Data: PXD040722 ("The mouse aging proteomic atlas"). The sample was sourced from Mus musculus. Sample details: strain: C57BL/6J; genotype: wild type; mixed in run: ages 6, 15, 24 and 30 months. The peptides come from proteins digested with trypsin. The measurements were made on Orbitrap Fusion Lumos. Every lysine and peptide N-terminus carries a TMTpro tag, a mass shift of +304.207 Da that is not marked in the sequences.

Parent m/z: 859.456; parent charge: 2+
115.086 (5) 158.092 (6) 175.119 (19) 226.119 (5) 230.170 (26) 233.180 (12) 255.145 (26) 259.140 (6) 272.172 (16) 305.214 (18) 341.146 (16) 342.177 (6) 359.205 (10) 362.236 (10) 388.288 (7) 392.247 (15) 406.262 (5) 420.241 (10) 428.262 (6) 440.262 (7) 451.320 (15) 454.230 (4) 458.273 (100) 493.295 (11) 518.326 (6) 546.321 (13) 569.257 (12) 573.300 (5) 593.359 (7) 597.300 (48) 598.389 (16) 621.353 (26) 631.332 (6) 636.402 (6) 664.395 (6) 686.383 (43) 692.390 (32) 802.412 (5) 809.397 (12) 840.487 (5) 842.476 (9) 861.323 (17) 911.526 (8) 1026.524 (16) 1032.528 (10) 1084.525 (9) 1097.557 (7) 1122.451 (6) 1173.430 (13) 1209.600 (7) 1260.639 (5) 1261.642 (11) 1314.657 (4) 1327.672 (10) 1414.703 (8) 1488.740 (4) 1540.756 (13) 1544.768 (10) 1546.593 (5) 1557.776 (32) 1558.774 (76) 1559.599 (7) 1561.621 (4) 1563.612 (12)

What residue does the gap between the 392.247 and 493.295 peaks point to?
The match is threonine (T): gap 101.048, residue mass 101.048.

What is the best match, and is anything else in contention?
STQAPQDIDVSPR, 0.99

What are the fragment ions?
ion	m/z
y1	175.119
y2	272.172
y3	359.205
y4	458.273
y5	573.300
y6	686.383
y9	1026.524
y10	1097.557
b1	392.247
b2	493.295
b3	621.353
b4	692.390
b7	1032.528
b9	1260.639
y1-NH3	158.092
y2-NH3	255.145
y3-NH3	342.177
y4-H2O	440.262
a3	593.359
a4	664.395
internal-PQ	226.119
internal-PQD	341.146
internal-PQDI	454.230
internal-PQDID	569.257
intact tag	305.214

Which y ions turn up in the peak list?
y1, y2, y3, y4, y5, y6, y9 and y10.

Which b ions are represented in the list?
b1, b2, b3, b4, b7 and b9.

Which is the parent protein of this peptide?
Cytochrome P450 2A5 (Cyp2a5, P20852), residues 464 to 476.